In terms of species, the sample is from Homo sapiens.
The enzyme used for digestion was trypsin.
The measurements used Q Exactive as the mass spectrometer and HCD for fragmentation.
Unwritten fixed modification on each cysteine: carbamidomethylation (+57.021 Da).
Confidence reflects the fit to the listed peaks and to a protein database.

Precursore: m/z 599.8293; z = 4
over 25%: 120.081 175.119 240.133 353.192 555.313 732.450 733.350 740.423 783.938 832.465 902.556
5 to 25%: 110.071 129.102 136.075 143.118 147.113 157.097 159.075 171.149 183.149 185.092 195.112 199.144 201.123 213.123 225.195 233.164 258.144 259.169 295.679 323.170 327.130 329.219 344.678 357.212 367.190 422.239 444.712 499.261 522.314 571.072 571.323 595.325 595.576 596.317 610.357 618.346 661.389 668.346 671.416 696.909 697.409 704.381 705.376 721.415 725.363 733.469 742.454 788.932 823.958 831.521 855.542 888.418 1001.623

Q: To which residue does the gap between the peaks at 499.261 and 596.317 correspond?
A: A difference of 97.056 is observed; it matches proline (P), residue mass 97.053.

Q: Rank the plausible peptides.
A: DLRNPHPSSAFLNLIGFVSRR (confidence 99%)

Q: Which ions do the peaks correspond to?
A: Imm-H (110.071), Imm-F (120.081), y1 (175.119), a2 (201.123), b6++ (367.190), b4 (499.261), y15+++ (555.313), y20++++ (571.072), y20++++ 13C (571.323), precursor-H2O++++ (595.325), precursor-NH3++++ (595.576), b5 (596.317), y11++ (661.389), b12++ (668.346), y12++ (696.909), y12++ 13C (697.409), y6-NH3 (704.381), y6 (721.415), b13++ (725.363), y13++ (740.423), y14++ (783.938), y15-NH3++ (823.958), y15++ (832.465)